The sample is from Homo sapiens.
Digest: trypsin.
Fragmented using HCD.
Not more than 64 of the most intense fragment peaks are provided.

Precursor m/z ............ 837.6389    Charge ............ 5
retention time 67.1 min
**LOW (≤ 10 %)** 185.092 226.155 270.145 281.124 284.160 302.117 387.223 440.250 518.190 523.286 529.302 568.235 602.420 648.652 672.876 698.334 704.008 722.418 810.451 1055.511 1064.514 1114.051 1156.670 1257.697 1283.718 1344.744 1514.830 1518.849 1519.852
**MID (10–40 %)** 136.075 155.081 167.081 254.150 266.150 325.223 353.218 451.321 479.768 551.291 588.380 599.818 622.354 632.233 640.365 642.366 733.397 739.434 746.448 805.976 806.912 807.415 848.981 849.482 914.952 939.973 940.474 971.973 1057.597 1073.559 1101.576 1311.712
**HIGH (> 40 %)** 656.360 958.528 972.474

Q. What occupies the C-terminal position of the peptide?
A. K, that is, lysine.

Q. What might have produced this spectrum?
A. (tmtpro)-RPHDYQPLPGM(ox)SENPSVYVPGVVSTVVPDSAHK(tmtpro)
Posterior probability: 0.99
Other candidates: n/a

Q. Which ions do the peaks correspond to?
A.
136.075: Y immonium
155.081: int PG
167.081: int PS-H2O
185.092: int PS
254.150: int VPG
266.150: int PSV-H2O
284.160: int PSV
302.117: int PGM(ox)
353.218: int VPGV
387.223: int VVST
440.250: int PGVVS
451.321: y1
479.768: y6²⁺
518.190: int PGM(ox)SE
529.302: y7²⁺
551.291: b6²⁺
588.380: y2
599.818: b7²⁺
632.233: int PGM(ox)SEN
656.360: b8²⁺
672.876: y10²⁺
733.397: b10²⁺
746.448: y4
806.912: b11²⁺
807.415: b11²⁺ 13C
810.451: b4
848.981: y14²⁺
849.482: y14²⁺ 13C
914.952: b13²⁺
958.528: y6
971.973: b14²⁺
972.474: b14²⁺ 13C
1055.511: b16-NH3²⁺
1057.597: y7
1101.576: b6
1156.670: y8
1283.718: a8
1311.712: b8
1344.744: y10

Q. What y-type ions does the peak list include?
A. y1, y2, y4, y6, y7, y8, y10 and y14.